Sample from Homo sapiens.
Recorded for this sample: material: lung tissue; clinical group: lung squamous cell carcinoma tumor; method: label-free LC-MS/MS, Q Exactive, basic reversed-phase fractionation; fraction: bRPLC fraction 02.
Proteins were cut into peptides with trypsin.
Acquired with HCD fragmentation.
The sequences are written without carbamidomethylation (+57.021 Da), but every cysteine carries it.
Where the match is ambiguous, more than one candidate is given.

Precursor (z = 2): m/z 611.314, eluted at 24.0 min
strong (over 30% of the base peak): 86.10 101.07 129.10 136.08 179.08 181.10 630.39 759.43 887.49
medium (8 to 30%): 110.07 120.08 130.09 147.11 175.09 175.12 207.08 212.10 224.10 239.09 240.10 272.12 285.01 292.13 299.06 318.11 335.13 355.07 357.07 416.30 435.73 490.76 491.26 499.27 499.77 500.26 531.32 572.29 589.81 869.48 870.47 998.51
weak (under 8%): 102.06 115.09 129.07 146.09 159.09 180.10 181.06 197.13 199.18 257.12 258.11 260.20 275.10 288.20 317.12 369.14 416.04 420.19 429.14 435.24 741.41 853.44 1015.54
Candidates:
- (+43.01)-YQQEVDRIK	0.99
Backbone bonds with an ion: 8 of 8 | Neutral mass: 1220.613 Da | Residues whose order the peaks leave open: none
Fragment ions:
m/z 86.10: L/I immonium
m/z 101.07: Q immonium
m/z 102.06: E immonium
m/z 129.10: y1-H2O
m/z 130.09: y1-NH3
m/z 136.08: Y immonium
m/z 147.11: y1
m/z 179.08: a1
m/z 207.08: b1
m/z 240.10: internal-QE-H2O
m/z 257.12: internal-QQ
m/z 258.11: internal-QE
m/z 260.20: y2
m/z 317.12: b2-H2O
m/z 318.11: b2-NH3
m/z 335.13: b2
m/z 416.30: y3
m/z 435.73: y7-NH3++
m/z 499.27: y8-H2O++
m/z 499.77: y8-NH3++
m/z 531.32: y4
m/z 630.39: y5
m/z 759.43: y6
m/z 869.48: y7-H2O
m/z 870.47: y7-NH3
m/z 887.49: y7
m/z 998.51: y8-NH3
m/z 1015.54: y8